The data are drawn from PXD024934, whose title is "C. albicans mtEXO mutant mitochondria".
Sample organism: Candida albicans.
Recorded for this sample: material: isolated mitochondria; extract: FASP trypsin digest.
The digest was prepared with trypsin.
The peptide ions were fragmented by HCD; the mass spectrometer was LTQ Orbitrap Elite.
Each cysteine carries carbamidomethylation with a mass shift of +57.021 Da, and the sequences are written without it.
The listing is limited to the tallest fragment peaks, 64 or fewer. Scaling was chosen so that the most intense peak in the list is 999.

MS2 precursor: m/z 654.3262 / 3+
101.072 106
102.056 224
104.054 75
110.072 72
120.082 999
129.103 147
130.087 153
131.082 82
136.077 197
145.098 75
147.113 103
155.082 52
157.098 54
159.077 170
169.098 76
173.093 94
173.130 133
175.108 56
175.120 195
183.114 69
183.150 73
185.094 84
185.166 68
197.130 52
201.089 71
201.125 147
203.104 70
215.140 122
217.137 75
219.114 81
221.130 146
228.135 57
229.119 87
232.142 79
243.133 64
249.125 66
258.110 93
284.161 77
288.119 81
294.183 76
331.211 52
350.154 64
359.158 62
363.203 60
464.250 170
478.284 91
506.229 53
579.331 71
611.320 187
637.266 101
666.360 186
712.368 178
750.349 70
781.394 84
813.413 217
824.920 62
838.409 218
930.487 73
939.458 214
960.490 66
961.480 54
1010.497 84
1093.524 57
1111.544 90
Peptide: TTVEQIEEAFTTFTSTR
Probability: 99%
Close rivals: n/a
Modified residues: none; Theoretical neutral mass: 1959.9426 Da; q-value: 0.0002; Source protein: V-type proton ATPase subunit F (VMA7, A0A1D8PH17); Precursor neutral mass: 1959.957 Da; Order taken from the database: V3-A9, S15-T16
Ions assigned:
mz,ion
120.082,imm F
102.056,imm E
813.413,y_7+
175.120,y_1+
611.320,y_5+
712.368,y_6+
464.250,y_4+
101.072,imm Q
185.094,b_2-H2O+
284.161,b_3-H2O+
203.104,b_2+
960.490,y_8+
363.203,y_3+
175.108,a_2+
Likely also present: TGEAFMIVTATGDSTFVGR, 3+, precursor 653.99. Ions: b_2+ 159.077, y_2+ 232.142, b_3+ 288.119, y_3+ 331.211, b_4+ 359.158, y_4+ 478.284, b_5+ 506.229, y_5+ 579.331, b_6+ 637.266, y_6+ 666.360, y_7+ 781.394, y_8+ 838.409, y_9+ 939.458, y_10+ 1010.497, y_11+ 1111.544